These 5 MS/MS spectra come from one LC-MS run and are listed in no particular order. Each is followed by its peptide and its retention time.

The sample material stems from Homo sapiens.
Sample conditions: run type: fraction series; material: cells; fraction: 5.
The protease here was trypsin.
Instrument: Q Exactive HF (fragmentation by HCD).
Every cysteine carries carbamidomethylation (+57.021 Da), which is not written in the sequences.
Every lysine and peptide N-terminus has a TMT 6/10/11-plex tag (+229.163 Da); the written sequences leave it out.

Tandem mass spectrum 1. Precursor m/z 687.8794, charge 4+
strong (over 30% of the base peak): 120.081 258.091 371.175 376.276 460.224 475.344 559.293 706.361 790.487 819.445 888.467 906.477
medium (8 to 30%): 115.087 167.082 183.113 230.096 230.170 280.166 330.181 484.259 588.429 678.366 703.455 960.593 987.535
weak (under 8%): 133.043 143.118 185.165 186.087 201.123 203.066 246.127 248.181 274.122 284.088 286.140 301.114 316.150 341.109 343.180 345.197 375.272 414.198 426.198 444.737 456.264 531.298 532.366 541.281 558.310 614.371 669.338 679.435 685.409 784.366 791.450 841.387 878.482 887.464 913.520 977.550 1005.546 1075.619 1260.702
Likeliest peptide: DDVFLSVPCILGQN[Deamidated]GISDLVK
Est. probability: 98%
Explained peaks: 376.28 y1, 888.47 b6-H2O, 475.34 y2, 706.36 b4, 559.29 b3, 258.09 PC internal, 460.22 b2, 120.08 imm. F, 371.18 PCI internal, 906.48 b6, 790.49 y5, 819.45 b5, 588.43 y3, 230.17 cleaved tag, 230.10 PC-CO internal, 987.54 b7-H2O, 678.37 a4, 703.46 y4, 484.26 PCIL internal, 960.59 y7, 183.11 LS-H2O internal, 246.13 CI-CO internal, 1005.55 b7, 791.45 a5, 345.20 b1, 669.34 PCILGQ internal, 878.48 a6, 201.12 LS internal, 531.30 a3, 301.11 GQN[Deamidated] internal, 274.12 CI internal, 316.15 ISD internal, 133.04 imm. C(cam), 1260.70 y10, 1075.62 y8, 186.09 GQ internal, 286.14 N[Deamidated]GI internal, 203.07 SD internal, 977.55 a7, 541.28 b3-H2O, 414.20 LGQN[Deamidated] internal
RT: 127.4 min

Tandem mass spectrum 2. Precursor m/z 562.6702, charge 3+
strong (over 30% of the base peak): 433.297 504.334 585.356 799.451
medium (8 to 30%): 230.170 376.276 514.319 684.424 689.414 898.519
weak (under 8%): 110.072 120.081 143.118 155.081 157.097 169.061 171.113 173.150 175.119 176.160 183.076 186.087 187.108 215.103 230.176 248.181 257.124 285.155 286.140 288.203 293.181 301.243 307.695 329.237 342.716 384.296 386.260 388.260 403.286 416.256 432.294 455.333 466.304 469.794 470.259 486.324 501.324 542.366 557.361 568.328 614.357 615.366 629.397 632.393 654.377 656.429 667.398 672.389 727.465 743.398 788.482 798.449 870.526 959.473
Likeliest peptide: VGQAVDVVGQAGK
Est. probability: 99%
Explained peaks: 799.45 b6, 433.30 y2, 585.36 b4, 504.33 y3, 514.32 b3, 230.17 cleaved tag, 689.41 y5, 898.52 b7, 376.28 y1, 684.42 b5, 329.24 b1, 215.10 VD internal, 186.09 GQ internal, 557.36 a4, 187.11 VD-CO internal, 386.26 b2, 788.48 y6, 615.37 y4-NH3, 632.39 y4, 870.53 y7-NH3, 301.24 a1, 486.32 a3, 672.39 y5-NH3, 656.43 a5, 286.14 AVD internal, 285.16 VGQ internal, 568.33 b4-NH3, 157.10 VG internal, 257.12 GQA internal, 171.11 AV internal, 667.40 b5-NH3, 143.12 AV-CO internal
RT: 64.2 min

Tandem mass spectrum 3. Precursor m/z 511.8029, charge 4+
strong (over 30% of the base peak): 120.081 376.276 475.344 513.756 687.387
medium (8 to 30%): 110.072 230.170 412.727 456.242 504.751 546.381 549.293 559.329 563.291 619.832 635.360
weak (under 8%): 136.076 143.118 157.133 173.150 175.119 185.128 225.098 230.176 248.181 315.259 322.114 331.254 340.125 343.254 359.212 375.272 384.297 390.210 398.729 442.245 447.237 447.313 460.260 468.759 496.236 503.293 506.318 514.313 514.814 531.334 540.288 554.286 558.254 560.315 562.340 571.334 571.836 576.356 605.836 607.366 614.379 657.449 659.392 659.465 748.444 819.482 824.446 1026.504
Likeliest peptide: ETVQHSDVLFLAVK
Est. probability: 99%
Explained peaks: 513.76 b7²⁺, 376.28 y1, 687.39 b4, 120.08 imm. F, 475.34 y2, 563.29 b8²⁺, 546.38 y3, 110.07 imm. H, 504.75 b7-H2O²⁺, 230.17 cleaved tag, 456.24 b6²⁺, 412.73 b5²⁺, 559.33 b3, 619.83 b9²⁺, 340.13 HSD internal, 460.26 b2, 442.25 b2-H2O, 554.29 b8-H2O²⁺, 659.47 y4, 659.39 a4, 824.45 b5, 322.11 HSD-H2O internal, 225.10 HS internal, 157.13 LA-CO internal, 359.21 b1, 447.24 b6-H2O²⁺, 531.33 a3, 185.13 LA internal, 1026.50 b7
RT: 91.6 min

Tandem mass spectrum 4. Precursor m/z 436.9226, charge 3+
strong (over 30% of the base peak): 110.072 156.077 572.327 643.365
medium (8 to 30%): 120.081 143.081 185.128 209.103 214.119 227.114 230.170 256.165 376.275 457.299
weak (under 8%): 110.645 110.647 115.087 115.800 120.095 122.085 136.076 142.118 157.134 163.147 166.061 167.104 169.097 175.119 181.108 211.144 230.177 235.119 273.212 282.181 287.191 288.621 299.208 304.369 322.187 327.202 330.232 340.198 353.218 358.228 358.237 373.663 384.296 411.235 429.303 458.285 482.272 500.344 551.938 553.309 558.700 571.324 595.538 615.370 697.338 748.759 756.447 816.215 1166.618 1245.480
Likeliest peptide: GAVDALAAALAH
Est. probability: 99%
Explained peaks: 572.33 b4, 156.08 y1, 643.37 b5, 110.07 imm. H, 227.11 y2, 230.17 cleaved tag, 214.12 AAA internal, 143.08 AA internal, 185.13 AL internal, 209.10 y2-H2O, 457.30 b3, 256.17 ALA internal, 115.09 AA-CO internal, 615.37 a5, 157.13 AL-CO internal, 482.27 y5, 411.24 y4, 358.23 b2, 327.20 ALAA internal, 756.45 b6, 340.20 y3, 330.23 a2, 553.31 y6, 429.30 a3, 287.19 b1, 322.19 y3-H2O
RT: 101.3 min

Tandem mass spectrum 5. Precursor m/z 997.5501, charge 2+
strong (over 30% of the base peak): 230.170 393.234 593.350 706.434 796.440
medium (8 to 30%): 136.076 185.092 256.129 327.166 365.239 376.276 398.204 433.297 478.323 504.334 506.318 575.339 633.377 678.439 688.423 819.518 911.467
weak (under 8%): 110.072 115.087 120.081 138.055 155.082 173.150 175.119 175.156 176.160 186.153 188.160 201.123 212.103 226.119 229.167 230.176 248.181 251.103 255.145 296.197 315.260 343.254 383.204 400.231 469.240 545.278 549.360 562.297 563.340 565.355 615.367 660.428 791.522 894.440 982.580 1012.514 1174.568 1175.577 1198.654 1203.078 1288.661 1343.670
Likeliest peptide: YISLIYTN[Deamidated]YEAGK
Est. probability: 99%
Explained peaks: 230.17 cleaved tag, 593.35 b3, 393.23 b1, 796.44 y5, 706.43 b4, 506.32 b2, 365.24 a1, 504.33 y3, 819.52 b5, 433.30 y2, 911.47 y6, 376.28 y1, 688.42 b4-H2O, 575.34 b3-H2O, 678.44 a4, 478.32 a2, 633.38 y4, 136.08 imm. Y, 1012.51 y7, 1175.58 y8, 565.36 a3, 982.58 b6, 1198.65 b8, 791.52 a5, 894.44 y6-NH3, 201.12 IS internal, 615.37 y4-H2O, 1288.66 y9
RT: 109.3 min